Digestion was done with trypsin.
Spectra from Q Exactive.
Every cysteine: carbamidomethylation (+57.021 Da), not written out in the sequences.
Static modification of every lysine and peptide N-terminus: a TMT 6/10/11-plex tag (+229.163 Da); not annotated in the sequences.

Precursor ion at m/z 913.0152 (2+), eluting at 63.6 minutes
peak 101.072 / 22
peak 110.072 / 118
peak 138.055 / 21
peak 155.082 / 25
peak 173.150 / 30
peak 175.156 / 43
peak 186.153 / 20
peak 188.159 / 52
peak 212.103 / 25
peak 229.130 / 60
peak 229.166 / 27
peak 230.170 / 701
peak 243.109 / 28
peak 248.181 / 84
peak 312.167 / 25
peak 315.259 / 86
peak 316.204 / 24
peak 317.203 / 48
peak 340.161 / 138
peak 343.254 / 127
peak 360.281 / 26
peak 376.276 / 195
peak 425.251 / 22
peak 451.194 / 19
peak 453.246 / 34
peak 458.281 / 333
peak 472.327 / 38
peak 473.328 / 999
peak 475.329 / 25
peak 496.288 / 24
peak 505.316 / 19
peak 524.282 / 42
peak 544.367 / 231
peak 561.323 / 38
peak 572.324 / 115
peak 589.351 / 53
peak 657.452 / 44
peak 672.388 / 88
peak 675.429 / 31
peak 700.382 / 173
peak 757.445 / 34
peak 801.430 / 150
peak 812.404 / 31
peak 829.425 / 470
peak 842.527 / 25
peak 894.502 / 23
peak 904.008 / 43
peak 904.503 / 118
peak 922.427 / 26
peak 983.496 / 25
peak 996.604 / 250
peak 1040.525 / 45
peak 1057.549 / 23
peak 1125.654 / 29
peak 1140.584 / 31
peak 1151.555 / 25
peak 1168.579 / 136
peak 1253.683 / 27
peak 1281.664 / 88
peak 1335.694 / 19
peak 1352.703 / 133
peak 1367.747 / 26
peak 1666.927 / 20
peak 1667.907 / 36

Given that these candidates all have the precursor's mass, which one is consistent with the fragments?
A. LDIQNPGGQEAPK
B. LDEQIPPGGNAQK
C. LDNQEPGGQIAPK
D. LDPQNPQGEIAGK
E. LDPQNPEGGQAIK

C, sequence LDNQEPGGQIAPK.

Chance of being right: 99%
What each peak is: 101.072 (imm Q) | 155.082 (int(PG)) | 212.103 (int(PGG)) | 230.170 (tag ion) | 243.109 (int(NQ)) | 315.259 (a1) | 340.161 (int(PGGQ)) | 343.254 (b1) | 376.276 (y1) | 453.246 (int(PGGQI)) | 458.281 (b2) | 473.328 (y2) | 524.282 (int(PGGQIA)) | 544.367 (y3) | 572.324 (b3) | 657.452 (y4) | 672.388 (a4) | 700.382 (b4) | 801.430 (a5) | 812.404 (b5-NH3) | 829.425 (b5) | 842.527 (y6) | 904.008 (precursor-H2O++) | 904.503 (precursor-NH3++) | 983.496 (b7) | 996.604 (y8) | 1040.525 (b8) | 1125.654 (y9) | 1140.584 (a9) | 1151.555 (b9-NH3) | 1168.579 (b9) | 1281.664 (b10) | 1352.703 (b11) | 1367.747 (y11)